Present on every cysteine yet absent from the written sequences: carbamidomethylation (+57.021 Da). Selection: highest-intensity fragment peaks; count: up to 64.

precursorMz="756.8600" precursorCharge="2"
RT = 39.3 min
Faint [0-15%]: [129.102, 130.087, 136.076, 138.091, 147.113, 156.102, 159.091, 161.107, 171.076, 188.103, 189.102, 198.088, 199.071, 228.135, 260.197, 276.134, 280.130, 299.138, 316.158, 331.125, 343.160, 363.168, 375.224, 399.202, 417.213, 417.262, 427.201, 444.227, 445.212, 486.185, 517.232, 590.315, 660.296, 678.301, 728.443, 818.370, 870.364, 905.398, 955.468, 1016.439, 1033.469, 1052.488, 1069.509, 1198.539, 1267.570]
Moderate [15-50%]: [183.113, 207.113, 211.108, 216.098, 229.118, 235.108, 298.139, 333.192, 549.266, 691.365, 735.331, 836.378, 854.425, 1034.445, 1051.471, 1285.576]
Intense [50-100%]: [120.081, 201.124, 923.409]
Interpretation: DINTNTYTSQDLK
Estimated confidence: 0.99
PTMs: none
Formula: C63H101N17O26
Cleavages seen: 10 of 12
Source protein: Nucleotide exchange factor SIL1 (SIL1, Q9H173)
Residues: 120-132
Residues the ladder does not order: D1-I2, S9-Q10
Marked peaks: 129.10 [y1-H2O], 130.09 [y1-NH3], 136.08 [immonium Y], 147.11 [y1], 201.12 [a2], 211.11 [b2-H2O], 229.12 [b2], 260.20 [y2], 331.13 [SQD internal], 343.16 [b3], 375.22 [y3], 590.32 [y5], 691.37 [y6], 854.43 [y7], 905.40 [b8-H2O], 923.41 [b8], 955.47 [y8], 1052.49 [y9-NH3], 1069.51 [y9], 1267.57 [y11-NH3]

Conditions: Taxon: Homo sapiens. Ions fragmented via HCD.